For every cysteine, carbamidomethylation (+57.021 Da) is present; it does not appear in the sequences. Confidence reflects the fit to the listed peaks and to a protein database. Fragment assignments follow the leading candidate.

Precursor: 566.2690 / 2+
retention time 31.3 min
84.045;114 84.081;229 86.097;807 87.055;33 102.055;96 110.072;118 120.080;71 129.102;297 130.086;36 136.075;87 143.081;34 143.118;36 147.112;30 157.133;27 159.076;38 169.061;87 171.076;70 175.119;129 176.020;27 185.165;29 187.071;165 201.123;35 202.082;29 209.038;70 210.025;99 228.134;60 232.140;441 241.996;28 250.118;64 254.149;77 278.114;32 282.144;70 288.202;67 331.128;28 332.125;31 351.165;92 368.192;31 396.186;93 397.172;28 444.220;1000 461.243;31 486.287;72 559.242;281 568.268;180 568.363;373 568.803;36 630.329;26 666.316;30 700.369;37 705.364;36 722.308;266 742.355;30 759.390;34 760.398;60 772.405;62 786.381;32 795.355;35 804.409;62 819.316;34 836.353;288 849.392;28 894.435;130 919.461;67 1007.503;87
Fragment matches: 232.140 is y2 | 187.071 is b2 | 175.119 is y1 | 169.061 is b2-H2O | 159.076 is a2
Proposed sequence: DAVVDVDADGR (confidence 0.85)
Mods: none; Elemental formula: C45H74N14O20; Intensity explained: 12%; Cleavages seen: 3 of 10; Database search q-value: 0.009; Protein: N-ethylammeline chlorohydrolase (RAM_47565, A0A9R0P7W5); Protein positions: 22-32

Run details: Sampled organism(s): Amycolatopsis mediterranei S699. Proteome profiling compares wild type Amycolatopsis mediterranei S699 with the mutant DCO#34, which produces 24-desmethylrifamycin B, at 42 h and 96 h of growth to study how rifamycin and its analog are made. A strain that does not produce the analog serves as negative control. Sample details: material: cells. Proteolysis was carried out with trypsin. Analysis was carried out on Q Exactive.